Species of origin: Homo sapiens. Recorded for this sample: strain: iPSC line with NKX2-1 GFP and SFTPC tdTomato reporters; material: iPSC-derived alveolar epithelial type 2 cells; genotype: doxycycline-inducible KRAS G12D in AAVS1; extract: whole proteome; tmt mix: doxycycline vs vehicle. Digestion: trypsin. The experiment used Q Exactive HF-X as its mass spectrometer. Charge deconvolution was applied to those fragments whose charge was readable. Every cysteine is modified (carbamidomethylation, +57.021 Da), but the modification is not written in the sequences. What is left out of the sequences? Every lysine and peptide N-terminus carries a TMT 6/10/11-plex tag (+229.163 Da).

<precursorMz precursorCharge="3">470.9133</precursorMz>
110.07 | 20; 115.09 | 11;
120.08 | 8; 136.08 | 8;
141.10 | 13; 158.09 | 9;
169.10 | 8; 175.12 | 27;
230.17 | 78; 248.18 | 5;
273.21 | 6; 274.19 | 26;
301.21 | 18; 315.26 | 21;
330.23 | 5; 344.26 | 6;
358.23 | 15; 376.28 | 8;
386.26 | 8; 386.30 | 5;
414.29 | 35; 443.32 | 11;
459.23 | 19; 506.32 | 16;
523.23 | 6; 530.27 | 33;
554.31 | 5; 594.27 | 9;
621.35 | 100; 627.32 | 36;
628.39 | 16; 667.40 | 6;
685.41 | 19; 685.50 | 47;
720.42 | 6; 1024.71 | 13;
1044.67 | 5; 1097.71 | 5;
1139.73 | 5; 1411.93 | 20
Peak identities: y1 175.12; y4 523.23; y5 594.27; b2 506.32; b3 621.35; b4 720.42; y1-NH3 158.09; y4-CH4SO 459.23; y5-CH4SO 530.27; y6-CH4SO 627.32; a1 315.26; imm Y 136.08; intact tag 230.17
Sequences that fit:
1. LYDVPANSM[+15.9949]R, 99%
Modifications: oxidation on M9 | Calculated monoisotopic mass: 1409.7176 Da | Bonds covered: 6 of 9 | Protein match: Mitotic checkpoint protein BUB3 (BUB3, O43684) | Observed mass: 1409.718 Da | Order not shown by the fragments: L1-Y2, N7-M9